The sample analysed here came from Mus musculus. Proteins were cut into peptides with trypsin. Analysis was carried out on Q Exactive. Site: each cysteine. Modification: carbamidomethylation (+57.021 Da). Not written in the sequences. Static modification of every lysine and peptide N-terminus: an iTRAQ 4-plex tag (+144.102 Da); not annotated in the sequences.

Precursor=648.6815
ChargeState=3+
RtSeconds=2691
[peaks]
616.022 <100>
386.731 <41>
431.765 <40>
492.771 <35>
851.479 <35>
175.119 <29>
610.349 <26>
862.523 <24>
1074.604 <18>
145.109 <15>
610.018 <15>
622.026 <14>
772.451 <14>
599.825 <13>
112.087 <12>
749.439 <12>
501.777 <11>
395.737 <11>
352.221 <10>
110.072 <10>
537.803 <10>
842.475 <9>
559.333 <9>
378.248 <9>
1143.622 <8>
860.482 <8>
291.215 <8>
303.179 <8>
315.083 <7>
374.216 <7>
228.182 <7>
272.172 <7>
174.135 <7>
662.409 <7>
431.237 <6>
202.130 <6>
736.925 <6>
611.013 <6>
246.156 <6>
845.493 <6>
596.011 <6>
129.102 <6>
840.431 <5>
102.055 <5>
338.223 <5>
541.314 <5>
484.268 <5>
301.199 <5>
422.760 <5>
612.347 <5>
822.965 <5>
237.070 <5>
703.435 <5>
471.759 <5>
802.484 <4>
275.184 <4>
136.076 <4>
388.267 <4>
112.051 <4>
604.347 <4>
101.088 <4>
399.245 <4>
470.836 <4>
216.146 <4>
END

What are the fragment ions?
[(112.087, "immonium R-NH3"), (145.109, "whole tag"), (174.135, "a1"), (175.119, "y1"), (202.130, "b1"), (275.184, "a2"), (303.179, "b2"), (352.221, "b5++"), (374.216, "b3"), (386.731, "b6-H3PO4++"), (422.760, "y6-H2O++"), (431.237, "b4"), (431.765, "y6++"), (492.771, "b8-H3PO4++"), (537.803, "y8++"), (616.022, "precursor-H3PO4+++"), (662.409, "y4"), (703.435, "b5"), (736.925, "y11-H3PO4++"), (749.439, "y5"), (772.451, "b6-H3PO4"), (822.965, "y13-H3PO4++"), (845.493, "y6-NH3"), (862.523, "y6"), (1074.604, "y8"), (1143.622, "y9-H3PO4")]

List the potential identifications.
GTAGKS(ph)PDLSSQKR [very high]